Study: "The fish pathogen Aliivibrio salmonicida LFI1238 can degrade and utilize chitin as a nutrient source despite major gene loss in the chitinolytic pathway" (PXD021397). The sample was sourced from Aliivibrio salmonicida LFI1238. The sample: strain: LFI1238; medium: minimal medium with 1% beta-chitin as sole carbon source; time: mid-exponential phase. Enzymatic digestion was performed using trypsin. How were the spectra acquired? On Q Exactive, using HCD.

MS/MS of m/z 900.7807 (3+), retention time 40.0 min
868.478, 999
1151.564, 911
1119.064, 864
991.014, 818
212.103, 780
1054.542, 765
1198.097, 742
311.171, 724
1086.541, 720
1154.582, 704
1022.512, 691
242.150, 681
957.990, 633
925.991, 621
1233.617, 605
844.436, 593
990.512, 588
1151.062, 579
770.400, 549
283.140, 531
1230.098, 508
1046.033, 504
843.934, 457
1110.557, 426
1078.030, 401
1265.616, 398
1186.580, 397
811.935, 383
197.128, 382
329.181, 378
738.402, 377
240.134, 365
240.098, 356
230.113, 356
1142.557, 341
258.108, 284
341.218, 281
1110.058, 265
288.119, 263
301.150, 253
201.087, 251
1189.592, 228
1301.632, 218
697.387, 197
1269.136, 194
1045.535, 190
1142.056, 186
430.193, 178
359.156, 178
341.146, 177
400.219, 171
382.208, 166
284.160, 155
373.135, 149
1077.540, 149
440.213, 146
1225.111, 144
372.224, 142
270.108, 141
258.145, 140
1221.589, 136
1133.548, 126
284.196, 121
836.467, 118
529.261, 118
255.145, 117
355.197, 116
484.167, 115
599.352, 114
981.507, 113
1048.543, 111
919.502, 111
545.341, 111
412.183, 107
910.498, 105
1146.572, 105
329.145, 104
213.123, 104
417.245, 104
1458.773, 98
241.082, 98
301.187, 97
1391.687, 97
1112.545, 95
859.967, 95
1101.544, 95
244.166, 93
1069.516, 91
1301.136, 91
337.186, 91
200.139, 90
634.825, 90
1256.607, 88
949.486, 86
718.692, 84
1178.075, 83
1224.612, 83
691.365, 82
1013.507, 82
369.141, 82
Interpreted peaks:
417.245: y3
545.341: y4
836.467: y6
1112.545: y8
634.825: y9^2+
691.365: y10^2+
770.400: y12^2+
843.934: y13^2+
957.990: y15^2+
1022.512: y16^2+
1086.541: y17^2+
1151.062: y18^2+
1186.580: y19^2+
1230.098: y20^2+
1265.616: y21^2+
1301.136: y22^2+
242.150: b3
329.181: b4
400.219: b5
529.261: b6
1142.557: b20^2+
919.502: y7-CH4SO
1048.543: y8-CH4SO
738.402: y12-CH4SO^2+
811.935: y13-CH4SO^2+
925.991: y15-CH4SO^2+
990.512: y16-CH4SO^2+
1013.507: y16-H2O^2+
1054.542: y17-CH4SO^2+
1077.540: y17-H2O^2+
1078.030: y17-NH3^2+
1119.064: y18-CH4SO^2+
1142.056: y18-H2O^2+
1154.582: y19-CH4SO^2+
1178.075: y19-NH3^2+
1198.097: y20-CH4SO^2+
1221.589: y20-NH3^2+
1233.617: y21-CH4SO^2+
1256.607: y21-H2O^2+
1269.136: y22-CH4SO^2+
311.171: b4-H2O
382.208: b5-H2O
1133.548: b20-H2O^2+
301.187: a4
372.224: a5
212.103: int(AAS-H2O)
230.113: int(AAS)
270.108: int(SAE-H2O)
288.119: int(SAE)
301.150: int(AASA)
329.145: int(AEQ)
359.156: int(ASAE)
373.135: int(QED)
844.436: y13^2+ isotope
991.014: y16-CH4SO^2+ isotope
1151.564: y18^2+ isotope
1301.632: y22^2+ isotope
Hits: {"VAASAEQEDLFGTIREM(+15.99)YQKLER": 0.99}
PTMs: oxidation on M17; Chemical formula: C116H186N32O40S; Precursor error: -0.8 ppm; Protein: Ribosome-associated inhibitor A (raiA, B6EGD2); Residues: 63-85; Protein's organism: Aliivibrio salmonicida; Residues the ladder does not order: D9-L10, G12-T13, E16-M17, Y18-Q19, L21-R23